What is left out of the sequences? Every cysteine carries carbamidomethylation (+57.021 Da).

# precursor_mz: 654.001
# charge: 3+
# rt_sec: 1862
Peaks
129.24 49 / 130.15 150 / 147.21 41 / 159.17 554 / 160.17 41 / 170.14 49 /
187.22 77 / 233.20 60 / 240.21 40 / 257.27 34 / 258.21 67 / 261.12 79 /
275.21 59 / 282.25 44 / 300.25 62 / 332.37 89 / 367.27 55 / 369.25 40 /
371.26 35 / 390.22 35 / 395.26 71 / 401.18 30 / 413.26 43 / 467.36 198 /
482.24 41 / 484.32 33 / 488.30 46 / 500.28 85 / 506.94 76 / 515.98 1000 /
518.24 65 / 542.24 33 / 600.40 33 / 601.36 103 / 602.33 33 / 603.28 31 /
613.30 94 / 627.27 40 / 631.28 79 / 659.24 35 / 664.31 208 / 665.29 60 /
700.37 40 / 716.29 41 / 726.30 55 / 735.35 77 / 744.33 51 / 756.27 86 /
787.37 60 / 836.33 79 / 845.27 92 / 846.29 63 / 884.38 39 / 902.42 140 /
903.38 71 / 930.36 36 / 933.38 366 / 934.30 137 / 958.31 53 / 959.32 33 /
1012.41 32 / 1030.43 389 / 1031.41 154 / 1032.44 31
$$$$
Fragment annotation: y9++ at 515.98 | imm. W at 159.17 | y9 at 1030.43 | y8 at 933.38 | y5 at 664.31 | y8++ at 467.36 | y9 M+1 at 1031.41 | y1-NH3 at 130.15 | y8 M+1 at 934.30 | b11++ or b6-H2O at 613.30 | b3 or y5++ at 332.37 | b5-H2O at 500.28 | y7 at 836.33 | b2 at 261.12 | b6 at 631.28 | y6 at 735.35 | b5 at 518.24 | y2 at 275.21 | b7 at 744.33 | y1 at 147.21 | b8 at 930.36 | b4-H2O at 401.18
Leading candidate: MEASVLLWPPTAPYEQK
Posterior probability: 0.99
Modified residues: none
Calculated monoisotopic mass: 1958.9812 Da
Bond coverage: 11 of 16
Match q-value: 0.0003
Source protein: Integrator complex subunit 14 (IntS14, Q9VPY0)
Species: Drosophila melanogaster
Observed mass: 1958.981 Da
Stretches of unproven order: M1-E2, A3-V5, P13-E15

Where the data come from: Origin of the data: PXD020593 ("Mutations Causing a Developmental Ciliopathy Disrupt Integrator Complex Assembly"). Species in the dataset: Drosophila melanogaster and Homo sapiens. The sample: strain: S2. Proteins were digested with trypsin. Mass spectrometer: Orbitrap Fusion. The fragment scans are low resolution (about ±0.5 m/z).